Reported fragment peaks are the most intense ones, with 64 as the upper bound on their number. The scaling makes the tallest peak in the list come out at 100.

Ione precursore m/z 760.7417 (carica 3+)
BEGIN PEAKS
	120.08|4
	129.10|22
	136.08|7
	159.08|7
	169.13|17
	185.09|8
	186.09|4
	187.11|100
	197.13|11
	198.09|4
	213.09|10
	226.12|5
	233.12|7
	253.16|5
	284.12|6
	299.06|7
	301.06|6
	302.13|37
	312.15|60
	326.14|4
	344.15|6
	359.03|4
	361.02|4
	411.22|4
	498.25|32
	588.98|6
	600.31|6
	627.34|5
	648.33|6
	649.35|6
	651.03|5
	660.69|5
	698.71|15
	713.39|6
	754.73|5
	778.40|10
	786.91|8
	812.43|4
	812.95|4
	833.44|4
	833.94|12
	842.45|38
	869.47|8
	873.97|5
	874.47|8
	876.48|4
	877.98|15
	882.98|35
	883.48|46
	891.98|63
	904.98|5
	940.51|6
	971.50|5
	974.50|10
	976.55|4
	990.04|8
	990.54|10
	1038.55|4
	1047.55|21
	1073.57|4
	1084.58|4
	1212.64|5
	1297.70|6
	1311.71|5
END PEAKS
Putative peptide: GTGQKQIWRIEGSNKVPVDPA
Probability: 99%
PTMs: none
Elemental formula: C100H162N30O31
Precursor mass error: +0.5 ppm
Matched intensity: 75%
Bond coverage: 12 of 20
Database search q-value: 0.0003
Residues whose order the peaks leave open: G1-T2, G3-Q4, W8-E11, G12-N14, P20-A21
Interpreted peaks:
187.11: y2
891.98: b16 2+
312.15: int. PVD
883.48: b16-NH3 2+
842.45: b15 2+
302.13: y3
882.98: b16-H2O 2+
498.25: y5
1047.55: b19 2+
169.13: int. VP-CO
833.94: b15-NH3 2+
197.13: int. VP
778.40: b14 2+
990.54: b18 2+ isotope
213.09: int. DP
185.09: int. DP-CO
990.04: b18 2+
159.08: b2
940.51: b17 2+
649.35: b11 2+
1297.70: b11
344.15: b4
600.31: b6
284.12: y3-H2O
713.39: b7
904.98: y16 2+
754.73: p-H2O 3+
186.09: int. GQ
326.14: b4-H2O
833.44: b15-H2O 2+
198.09: b3-H2O
1038.55: b9-NH3
411.22: int. VPVD

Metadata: Taxonomy: Homo sapiens. HLA class I (W6/32) and class II (Tü39, L243) peptide complexes immunoaffinity purified from tissue; peptides analysed by reversed-phase nanoLC-MS/MS on LTQ Orbitrap, five technical replicates per sample; Proteome Discoverer search, unspecific cleavage, 5% FDR. Sample conditions: material: tumor tissue; clinical group: clear cell renal cell carcinoma; extract: HLA class II peptides (Tü39 and L243 immunoprecipitation). Keep in mind that nobody digested this sample with a protease before measuring it. Instrument and fragmentation method: LTQ Orbitrap, HCD.